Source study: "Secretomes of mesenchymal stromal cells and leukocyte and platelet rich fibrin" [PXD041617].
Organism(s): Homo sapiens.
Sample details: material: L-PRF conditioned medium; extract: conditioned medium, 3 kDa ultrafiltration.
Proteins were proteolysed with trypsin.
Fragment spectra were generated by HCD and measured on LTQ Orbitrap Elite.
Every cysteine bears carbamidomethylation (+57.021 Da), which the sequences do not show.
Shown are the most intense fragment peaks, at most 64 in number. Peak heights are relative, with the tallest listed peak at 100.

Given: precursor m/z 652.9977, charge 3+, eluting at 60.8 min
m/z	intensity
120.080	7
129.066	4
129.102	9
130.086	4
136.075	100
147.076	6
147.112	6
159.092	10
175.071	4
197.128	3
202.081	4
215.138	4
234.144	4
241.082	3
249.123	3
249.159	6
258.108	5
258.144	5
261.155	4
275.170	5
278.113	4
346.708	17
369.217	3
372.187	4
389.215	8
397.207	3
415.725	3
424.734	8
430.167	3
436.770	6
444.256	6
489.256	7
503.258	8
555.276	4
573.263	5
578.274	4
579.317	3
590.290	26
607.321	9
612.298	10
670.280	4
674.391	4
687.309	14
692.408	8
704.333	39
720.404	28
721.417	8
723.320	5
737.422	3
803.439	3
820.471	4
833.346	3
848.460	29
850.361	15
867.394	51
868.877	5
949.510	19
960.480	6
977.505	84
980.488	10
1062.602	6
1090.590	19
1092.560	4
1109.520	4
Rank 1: SSIRYLQEIYNSNNQK
Match confidence: confident
Also possible: none close
Mods: none
Calculated mass: 1955.9701 Da
Mass error: +0.6 ppm
Matched intensity: 80%
Cleavages seen: 13 of 15
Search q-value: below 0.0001
Source protein: Fibrinogen gamma chain (FGG, P02679)
Protein positions: 131-146
Taxon: Homo sapiens
Measured neutral mass: 1955.971 Da
Peptide ends: one end was not made by the enzyme
Order not shown by the fragments: I3-R4
Ions assigned: 147.112 -> y1; 275.170 -> y2; 389.215 -> y3; 503.258 -> y4; 590.290 -> y5; 704.333 -> y6; 867.394 -> y7; 980.488 -> y8; 1109.520 -> y9; 175.071 -> b2; 444.256 -> b4; 607.321 -> b5; 720.404 -> b6; 848.460 -> b7; 424.734 -> b7^2+; 977.505 -> b8; 489.256 -> b8^2+; 1090.590 -> b9; 129.102 -> y1-H2O; 130.086 -> y1-NH3; 258.144 -> y2-NH3; 372.187 -> y3-NH3; 573.263 -> y5-NH3; 687.309 -> y6-NH3; 850.361 -> y7-NH3; 415.725 -> b7-H2O^2+; 960.480 -> b8-NH3; 147.076 -> a2; 692.408 -> a6; 820.471 -> a7; 949.510 -> a8; 202.081 -> internal NS; 258.108 -> internal QE; 278.113 -> internal YN; 430.167 -> internal NSNN; 136.075 -> Y immonium